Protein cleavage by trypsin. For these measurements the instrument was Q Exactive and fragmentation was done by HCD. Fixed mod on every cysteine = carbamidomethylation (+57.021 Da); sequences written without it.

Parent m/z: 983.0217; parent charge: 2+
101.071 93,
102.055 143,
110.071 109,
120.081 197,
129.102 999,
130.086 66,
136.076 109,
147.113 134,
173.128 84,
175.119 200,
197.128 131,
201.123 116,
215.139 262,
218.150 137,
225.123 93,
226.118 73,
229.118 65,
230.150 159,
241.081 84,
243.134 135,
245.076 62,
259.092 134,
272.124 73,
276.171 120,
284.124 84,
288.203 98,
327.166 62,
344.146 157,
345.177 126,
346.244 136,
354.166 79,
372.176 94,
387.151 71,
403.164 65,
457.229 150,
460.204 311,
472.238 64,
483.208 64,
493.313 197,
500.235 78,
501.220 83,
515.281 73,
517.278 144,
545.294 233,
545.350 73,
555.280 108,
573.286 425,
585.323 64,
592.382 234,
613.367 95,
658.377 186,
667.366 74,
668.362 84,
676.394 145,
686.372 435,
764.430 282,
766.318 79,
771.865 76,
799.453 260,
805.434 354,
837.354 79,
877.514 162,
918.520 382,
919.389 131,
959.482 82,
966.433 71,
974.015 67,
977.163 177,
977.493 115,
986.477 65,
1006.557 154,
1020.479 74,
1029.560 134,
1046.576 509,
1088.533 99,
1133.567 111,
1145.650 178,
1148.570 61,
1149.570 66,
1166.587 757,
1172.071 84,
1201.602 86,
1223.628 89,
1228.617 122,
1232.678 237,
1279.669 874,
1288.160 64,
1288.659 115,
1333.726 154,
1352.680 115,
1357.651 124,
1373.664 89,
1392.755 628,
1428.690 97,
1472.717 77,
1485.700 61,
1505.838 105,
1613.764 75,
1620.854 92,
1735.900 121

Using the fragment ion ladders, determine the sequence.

Precursor neutral mass is 1964.029 Da (m/z 983.0217, charge state 2+).

y-ion ladder, read starting at the C-terminus, from H2O plus a proton (19.018):
y1 147.113: +128.095 = K
y2 218.150: +71.037 = A
y3 346.244: +128.094 = K
y4 493.313: +147.069 = F
y5 592.382: +99.069 = V
y7 764.430: +172.048 = tentatively D + G, order unknown
y8 877.514: +113.084 = L/I
y9 1006.557: +129.043 = E
y10 1166.587: +160.030 = C(+57.02)
y11 1279.669: +113.082 = L/I
y12 1392.755: +113.086 = L/I
y13 1505.838: +113.083 = L/I
y14 1620.854: +115.016 = D
y15 1735.900: +115.046 = D
The last y ion falls 229.14 short of MH+, which corresponds to tentatively K + T, order unknown

Starting from a proton (1.007), the b series reads from the N-terminus:
b2 230.150: +229.143 = tentatively K + T, order unknown
b3 345.177: +115.027 = D
b4 460.204: +115.027 = D
b5 573.286: +113.082 = L/I
b6 686.372: +113.086 = L/I
b7 799.453: +113.081 = L/I
b8 959.482: +160.029 = C(+57.02)
b9 1088.533: +129.051 = E
b10 1201.602: +113.069 = L/I
b12 1373.664: +172.062 = tentatively D + G, order unknown
b13 1472.717: +99.053 = V

These singly charged ions give only part of the sequence: [229.143 Da]DDLLLCEL[172.062 Da]VFKAK. L is written for L/I.

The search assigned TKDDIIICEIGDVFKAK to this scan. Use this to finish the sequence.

Gap 229.143 -> TK (229.143)
Gap 172.062 -> GD (172.048)
The whole peptide comes to 1964.029 Da, against 1964.029 measured.

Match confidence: 0.99
Fragment matches:
  147.11 y1
  218.15 y2
  346.24 y3
  493.31 y4
  592.38 y5
  764.43 y7
  877.51 y8
  1006.56 y9
  1166.59 y10
  1279.67 y11
  1392.76 y12
  1505.84 y13
  1620.85 y14
  1735.90 y15
  230.15 b2
  345.18 b3
  460.20 b4
  573.29 b5
  686.37 b6
  799.45 b7
  959.48 b8
  1088.53 b9
  1201.60 b10
  1373.66 b12
  1472.72 b13
  129.10 y1-H2O
  130.09 y1-NH3
  201.12 y2-NH3
  1148.57 y10-H2O
  1149.57 y10-NH3
  327.17 b3-H2O
  555.28 b5-H2O
  668.36 b6-H2O
  545.29 a5
  658.38 a6
  974.02 prec-H2O 2+
  215.14 internal EI-CO
  225.12 internal EI-H2O
  229.12 internal DI
  243.13 internal EI
  272.12 internal GDV
  276.17 internal FK
  344.15 internal DDI
  403.16 internal ICE
  457.23 internal DDII
  472.24 internal KDDI
  102.06 immonium E
  120.08 immonium F